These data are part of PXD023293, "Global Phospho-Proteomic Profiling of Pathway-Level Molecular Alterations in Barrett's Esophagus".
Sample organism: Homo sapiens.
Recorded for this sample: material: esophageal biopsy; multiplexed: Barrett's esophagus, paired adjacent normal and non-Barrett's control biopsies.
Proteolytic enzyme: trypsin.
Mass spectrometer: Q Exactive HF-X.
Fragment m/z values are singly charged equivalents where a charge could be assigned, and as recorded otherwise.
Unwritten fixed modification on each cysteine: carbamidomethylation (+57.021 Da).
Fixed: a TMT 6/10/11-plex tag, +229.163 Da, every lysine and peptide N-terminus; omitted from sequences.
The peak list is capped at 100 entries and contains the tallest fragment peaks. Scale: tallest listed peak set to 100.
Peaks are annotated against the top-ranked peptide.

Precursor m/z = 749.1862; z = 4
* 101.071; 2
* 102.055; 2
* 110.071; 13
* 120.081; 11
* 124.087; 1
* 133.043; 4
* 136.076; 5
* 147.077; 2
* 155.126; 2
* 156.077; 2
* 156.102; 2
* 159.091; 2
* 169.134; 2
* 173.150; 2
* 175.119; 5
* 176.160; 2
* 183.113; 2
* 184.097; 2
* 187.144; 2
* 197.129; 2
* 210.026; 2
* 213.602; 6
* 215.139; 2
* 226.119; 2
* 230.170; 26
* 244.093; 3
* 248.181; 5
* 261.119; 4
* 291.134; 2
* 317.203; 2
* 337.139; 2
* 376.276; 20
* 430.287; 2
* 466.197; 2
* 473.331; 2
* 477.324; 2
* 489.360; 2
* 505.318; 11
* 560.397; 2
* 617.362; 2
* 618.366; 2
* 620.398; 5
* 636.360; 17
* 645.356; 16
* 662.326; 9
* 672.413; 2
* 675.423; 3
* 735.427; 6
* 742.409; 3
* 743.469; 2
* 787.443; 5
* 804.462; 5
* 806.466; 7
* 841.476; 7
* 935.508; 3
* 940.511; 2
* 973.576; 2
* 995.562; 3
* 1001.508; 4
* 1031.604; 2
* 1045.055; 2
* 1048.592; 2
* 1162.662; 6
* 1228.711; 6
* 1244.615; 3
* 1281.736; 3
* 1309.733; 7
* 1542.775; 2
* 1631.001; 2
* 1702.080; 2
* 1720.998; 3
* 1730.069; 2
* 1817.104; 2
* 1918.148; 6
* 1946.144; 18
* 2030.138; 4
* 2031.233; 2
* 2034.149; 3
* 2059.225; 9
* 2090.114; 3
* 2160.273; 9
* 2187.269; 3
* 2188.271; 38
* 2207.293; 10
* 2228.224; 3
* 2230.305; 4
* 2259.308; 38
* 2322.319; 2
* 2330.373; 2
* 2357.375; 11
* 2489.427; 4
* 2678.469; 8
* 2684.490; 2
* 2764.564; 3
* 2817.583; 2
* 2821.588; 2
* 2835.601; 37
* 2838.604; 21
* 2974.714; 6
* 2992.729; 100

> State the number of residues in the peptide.
Its length is 18 residues.

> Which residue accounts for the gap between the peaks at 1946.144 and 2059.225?
The residue matching the gap of 113.081 is leucine or isoleucine (L/I), residue mass 113.084.

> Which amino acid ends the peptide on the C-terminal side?
Residue: lysine (K).

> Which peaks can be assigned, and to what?
b14 (2259.31), b13 (2188.27), intact tag (230.17), y1 (376.28), b11 (1946.14), y3 (636.36), y2 (505.32), y13 (2207.29), b12 (2059.23), a13 (2160.27), b17++ (1309.73), y5 (806.47), a11 (1918.15), y4 (735.43), b5 (787.44), b16 (2489.43), y11 (1721.00), y6 (935.51), y14 (2322.32), y7 (1048.59), b10 (1817.10), a12 (2031.23), b11++ (973.58), a9 (1702.08), imm(E) (102.06), b9 (1730.07), b1 (317.20), b2 (430.29), b8 (1631.00), b4 (672.41)

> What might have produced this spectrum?
SLLEDKEKVSELEAVMEK, probability 99%

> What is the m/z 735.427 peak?
Ion: y4. m/z: 735.427. Corresponds to the last 4 residues (VMEK), charge 1+.